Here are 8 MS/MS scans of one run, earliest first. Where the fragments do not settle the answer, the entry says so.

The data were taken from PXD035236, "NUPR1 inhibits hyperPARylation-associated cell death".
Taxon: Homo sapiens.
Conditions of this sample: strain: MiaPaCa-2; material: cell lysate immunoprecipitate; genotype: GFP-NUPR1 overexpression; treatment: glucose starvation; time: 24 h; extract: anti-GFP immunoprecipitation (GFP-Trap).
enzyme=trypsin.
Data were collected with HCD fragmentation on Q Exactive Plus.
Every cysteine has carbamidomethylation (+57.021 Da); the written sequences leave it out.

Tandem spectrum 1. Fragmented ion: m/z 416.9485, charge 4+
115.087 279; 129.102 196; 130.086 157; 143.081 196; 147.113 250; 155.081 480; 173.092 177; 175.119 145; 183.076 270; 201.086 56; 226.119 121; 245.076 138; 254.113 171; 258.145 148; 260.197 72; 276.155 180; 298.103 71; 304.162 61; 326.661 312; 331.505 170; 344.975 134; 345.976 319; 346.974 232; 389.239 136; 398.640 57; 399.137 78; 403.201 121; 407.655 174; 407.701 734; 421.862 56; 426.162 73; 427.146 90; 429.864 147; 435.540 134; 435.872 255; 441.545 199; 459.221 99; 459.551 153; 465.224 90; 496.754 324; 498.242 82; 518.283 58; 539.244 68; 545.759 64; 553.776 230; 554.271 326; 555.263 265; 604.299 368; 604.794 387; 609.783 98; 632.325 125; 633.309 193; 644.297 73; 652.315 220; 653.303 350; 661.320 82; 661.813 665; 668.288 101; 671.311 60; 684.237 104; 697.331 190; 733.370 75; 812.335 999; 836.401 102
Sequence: EAAAN(deam)TNRPSPGGHER (leaning, 70%) / EAAANTN(deam)RPSPGGHER (doubtful, 25%)
The peaks do not settle the modification site.
Interpreted peaks for the leading candidate: 173.092 is a2, 175.119 is y1, 183.076 is b2-18, 201.086 is b2, 254.113 is b3-18, 304.162 is y2, 326.661 is y6^2, 331.505 is y9^3, 403.201 is y11^3, 441.545 is y12^3, 465.224 is y13^3, 496.754 is y9^2, 498.242 is y4, 553.776 is y10^2, 555.263 is y5, 604.299 is y11^2, 652.315 is y6, 653.303 is y12-17^2, 661.813 is y12^2, 697.331 is y13^2, 836.401 is y8

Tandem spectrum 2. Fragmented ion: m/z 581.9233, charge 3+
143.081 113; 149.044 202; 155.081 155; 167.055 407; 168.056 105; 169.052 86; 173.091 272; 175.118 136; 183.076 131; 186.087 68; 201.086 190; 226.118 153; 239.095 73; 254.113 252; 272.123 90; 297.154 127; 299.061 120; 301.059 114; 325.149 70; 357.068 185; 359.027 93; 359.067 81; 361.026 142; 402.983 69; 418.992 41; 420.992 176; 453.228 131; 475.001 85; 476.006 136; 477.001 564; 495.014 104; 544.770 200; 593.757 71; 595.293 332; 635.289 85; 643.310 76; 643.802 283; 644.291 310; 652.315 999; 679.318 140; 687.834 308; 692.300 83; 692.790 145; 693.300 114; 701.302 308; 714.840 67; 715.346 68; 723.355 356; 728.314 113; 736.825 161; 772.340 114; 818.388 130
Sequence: EAAANTNRPS(ph)PGGHER (fairly confident, 95%)
Interpreted peaks: 143.081 is internal AA, 155.081 is internal PG, 173.091 is a2, 175.118 is y1, 183.076 is b2-18, 186.087 is internal AN, 201.086 is b2, 254.113 is b3-18, 272.123 is b3, 325.149 is b4-18, 544.770 is y10-98^2, 593.757 is y10^2, 595.293 is y11-98^2, 635.289 is y6-17, 652.315 is y6, 687.834 is y13-98^2, 692.300 is y12-18^2, 692.790 is y12-17^2, 701.302 is y12^2, 723.355 is y14-98^2, 728.314 is y13-17^2, 736.825 is y13^2, 772.340 is y14^2, 818.388 is y8-98

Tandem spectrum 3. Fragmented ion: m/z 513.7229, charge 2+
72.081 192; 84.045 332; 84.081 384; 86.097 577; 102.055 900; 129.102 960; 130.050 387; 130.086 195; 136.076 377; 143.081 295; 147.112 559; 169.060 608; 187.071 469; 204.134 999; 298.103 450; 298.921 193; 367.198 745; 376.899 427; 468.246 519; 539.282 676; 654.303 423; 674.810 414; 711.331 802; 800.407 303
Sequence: EGEGDATYGK (confident, 99%)
Interpreted peaks: 84.045 is E-18 immonium, 84.081 is K-17 immonium, 102.055 is a1, 129.102 is y1-18, 130.086 is y1-17, 136.076 is Y immonium, 147.112 is y1, 169.060 is b2-18, 187.071 is b2, 204.134 is y2, 298.103 is b3-18, 367.198 is y3, 468.246 is y4, 539.282 is y5, 654.303 is y6, 711.331 is y7

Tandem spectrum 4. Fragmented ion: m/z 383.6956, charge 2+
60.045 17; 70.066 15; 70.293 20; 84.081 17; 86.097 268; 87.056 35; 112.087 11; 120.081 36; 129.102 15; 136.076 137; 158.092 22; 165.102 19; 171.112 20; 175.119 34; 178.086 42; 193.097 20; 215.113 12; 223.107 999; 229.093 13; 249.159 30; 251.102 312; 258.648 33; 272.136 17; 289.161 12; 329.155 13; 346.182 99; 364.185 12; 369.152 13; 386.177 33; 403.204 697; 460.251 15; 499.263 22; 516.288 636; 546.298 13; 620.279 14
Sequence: YSLGNGR (fairly confident, 90%)
Interpreted peaks: 60.045 is S immonium, 86.097 is L/I immonium, 87.056 is N immonium, 112.087 is R-17 immonium, 136.076 is Y immonium, 158.092 is y1-17, 171.112 is internal LG, 175.119 is y1, 215.113 is y2-17, 223.107 is a2, 229.093 is internal GNG, 251.102 is b2, 258.648 is y5^2, 329.155 is y3-17, 346.182 is y3, 364.185 is b3, 386.177 is y4-17, 403.204 is y4, 499.263 is y5-17, 516.288 is y5

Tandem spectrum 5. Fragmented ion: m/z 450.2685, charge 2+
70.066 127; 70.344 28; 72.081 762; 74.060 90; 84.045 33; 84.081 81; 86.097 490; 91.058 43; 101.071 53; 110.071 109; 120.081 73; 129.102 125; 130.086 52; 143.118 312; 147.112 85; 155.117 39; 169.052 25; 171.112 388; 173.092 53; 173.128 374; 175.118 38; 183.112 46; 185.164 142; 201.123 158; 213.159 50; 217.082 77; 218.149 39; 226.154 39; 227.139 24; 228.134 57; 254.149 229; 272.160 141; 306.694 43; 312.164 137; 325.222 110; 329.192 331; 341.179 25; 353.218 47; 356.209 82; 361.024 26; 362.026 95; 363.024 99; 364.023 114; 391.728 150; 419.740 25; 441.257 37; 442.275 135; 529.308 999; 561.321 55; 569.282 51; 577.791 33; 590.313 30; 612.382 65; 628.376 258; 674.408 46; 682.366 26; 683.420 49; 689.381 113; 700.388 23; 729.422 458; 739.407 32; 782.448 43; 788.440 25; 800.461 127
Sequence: none found

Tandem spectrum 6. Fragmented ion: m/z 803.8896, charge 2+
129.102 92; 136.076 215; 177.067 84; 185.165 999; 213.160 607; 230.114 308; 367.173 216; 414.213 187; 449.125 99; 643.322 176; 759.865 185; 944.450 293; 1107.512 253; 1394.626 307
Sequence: VLADTYDSVYLHPN (fairly confident, 90%)
Interpreted peaks: 136.076 is Y immonium, 185.165 is a2, 213.160 is b2, 230.114 is y2, 367.173 is y3, 414.213 is internal YLH, 643.322 is y5, 944.450 is y8, 1107.512 is y9, 1394.626 is y12

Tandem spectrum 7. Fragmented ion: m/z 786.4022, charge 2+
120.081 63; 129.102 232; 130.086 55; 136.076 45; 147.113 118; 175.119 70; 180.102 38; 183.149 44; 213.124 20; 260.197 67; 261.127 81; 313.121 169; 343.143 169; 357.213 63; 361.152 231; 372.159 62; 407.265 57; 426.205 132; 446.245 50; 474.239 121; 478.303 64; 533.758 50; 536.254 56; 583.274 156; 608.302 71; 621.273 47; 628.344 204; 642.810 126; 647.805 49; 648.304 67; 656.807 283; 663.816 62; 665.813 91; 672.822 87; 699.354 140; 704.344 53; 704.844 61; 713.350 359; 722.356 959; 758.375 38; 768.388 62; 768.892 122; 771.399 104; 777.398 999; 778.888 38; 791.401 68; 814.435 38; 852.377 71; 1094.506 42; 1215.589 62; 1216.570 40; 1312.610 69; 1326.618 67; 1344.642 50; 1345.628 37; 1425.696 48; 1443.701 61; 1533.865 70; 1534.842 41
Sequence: KVESLQEEIAFLK and a calcium ion in place of two protons (+37.947 Da), position not fixed by the fragments (fairly confident, 90%)
Interpreted peaks: 120.081 is F immonium, 129.102 is y1-18, 130.086 is y1-17, 147.113 is y1, 260.197 is y2, 357.213 is b3, 407.265 is y3, 478.303 is y4, 583.274 is b10^2, 608.302 is y10^2, 647.805 is b11-18^2, 648.304 is b11-18^2 iso1, 656.807 is b11^2, 663.816 is y11-18^2, 672.822 is y11^2, 704.344 is b12-18^2, 704.844 is b12-17^2, 713.350 is b12^2, 722.356 is y12^2, 758.375 is y6, 777.398 is p-18^2, 814.435 is b7, 1094.506 is b9, 1215.589 is y10, 1312.610 is b11, 1326.618 is y11-18, 1344.642 is y11, 1425.696 is b12, 1443.701 is y12

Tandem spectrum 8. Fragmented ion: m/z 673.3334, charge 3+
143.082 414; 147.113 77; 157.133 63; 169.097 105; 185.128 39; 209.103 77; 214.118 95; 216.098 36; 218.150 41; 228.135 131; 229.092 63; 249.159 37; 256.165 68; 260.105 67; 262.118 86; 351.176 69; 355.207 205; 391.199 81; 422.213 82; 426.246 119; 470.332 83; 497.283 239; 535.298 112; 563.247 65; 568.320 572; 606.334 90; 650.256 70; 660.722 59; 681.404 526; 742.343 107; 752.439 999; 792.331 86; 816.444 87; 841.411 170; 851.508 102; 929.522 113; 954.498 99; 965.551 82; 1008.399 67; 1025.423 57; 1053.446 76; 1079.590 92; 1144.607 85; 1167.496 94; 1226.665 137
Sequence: AAAN(deam)GFCVFNNVAIAAAHAK (fairly confident, 95%)
Interpreted peaks: 143.082 is b2, 147.113 is y1, 157.133 is internal AI-28, 185.128 is internal AI, 209.103 is internal AH, 214.118 is b3, 218.150 is y2, 229.092 is internal NN, 256.165 is internal AIA, 260.105 is internal CV, 262.118 is internal FN, 351.176 is internal AAAH, 355.207 is y3, 426.246 is y4, 497.283 is y5, 568.320 is y6, 681.404 is y7, 752.439 is y8, 792.331 is b8, 851.508 is y9, 965.551 is y10, 1053.446 is b10, 1079.590 is y11, 1167.496 is b11, 1226.665 is y12